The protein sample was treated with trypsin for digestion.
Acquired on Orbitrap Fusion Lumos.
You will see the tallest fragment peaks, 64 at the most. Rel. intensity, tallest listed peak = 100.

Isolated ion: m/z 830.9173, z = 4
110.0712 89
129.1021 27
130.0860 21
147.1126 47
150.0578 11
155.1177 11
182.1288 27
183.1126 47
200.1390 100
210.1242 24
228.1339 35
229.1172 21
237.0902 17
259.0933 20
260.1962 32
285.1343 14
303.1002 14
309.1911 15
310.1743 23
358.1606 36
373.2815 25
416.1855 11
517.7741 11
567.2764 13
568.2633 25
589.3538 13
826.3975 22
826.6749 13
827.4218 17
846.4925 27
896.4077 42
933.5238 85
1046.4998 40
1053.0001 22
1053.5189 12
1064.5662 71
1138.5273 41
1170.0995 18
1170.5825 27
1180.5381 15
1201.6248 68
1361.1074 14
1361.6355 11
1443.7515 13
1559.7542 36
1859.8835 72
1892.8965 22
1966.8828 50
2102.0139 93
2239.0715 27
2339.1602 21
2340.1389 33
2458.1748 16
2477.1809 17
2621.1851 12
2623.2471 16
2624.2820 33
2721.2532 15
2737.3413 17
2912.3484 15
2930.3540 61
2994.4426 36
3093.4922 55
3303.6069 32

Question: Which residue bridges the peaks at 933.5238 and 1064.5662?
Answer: The gap amounts to 131.0424; the matching residue is methionine (M) at residue mass 131.0405.

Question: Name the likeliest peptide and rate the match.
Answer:
1. QVVEEIFHPERPDSVDIEHMSSGLTDLLK (prob. 0.99)

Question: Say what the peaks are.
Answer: y1 +K (147.1126) | y2 +L (260.1962) | y3 +L (373.2815) | y5 +TD (589.3538) | y8 +SGL (846.4925) | y9 +S (933.5238) | y10 +M (1064.5662) | y11 +H (1201.6248) | y13 +IE (1443.7515) | y17 (1859.8835) | y21 (2339.1602) | y26 (2994.4426) | y27 +V (3093.4922) | b2 +QV (228.1339) | y1-H2O (129.1021) | y1-NH3 (130.0860) | b2-H2O (210.1242) | b3-H2O (309.1911) | b3-NH3 (310.1743) | b5-H2O (567.2764) | b5-NH3 (568.2633) | b7-H2O (827.4218) | b13-NH3 (1559.7542) | b18-H2O (2102.0139) | b19-H2O (2239.0715) | b26-H2O (2930.3540) | a2 (200.1390) | int(VE) (229.1172) | int(EE) (259.0933) | int(FH) (285.1343) | int(VEE) (358.1606) | imm(H) (110.0712)

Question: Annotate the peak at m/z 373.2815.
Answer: That peak, m/z 373.2815, is y3: the last 3 residues (LLK), charge 1+.

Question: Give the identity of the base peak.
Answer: The peak at m/z 200.1390 is the ion a2, which here means the first 2 residues (QV), charge 1+, minus CO.

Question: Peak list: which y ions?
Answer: y1, y2, y3, y5, y8, y9, y10, y11, y13, y17, y21, y26 and y27.

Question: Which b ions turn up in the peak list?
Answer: b2.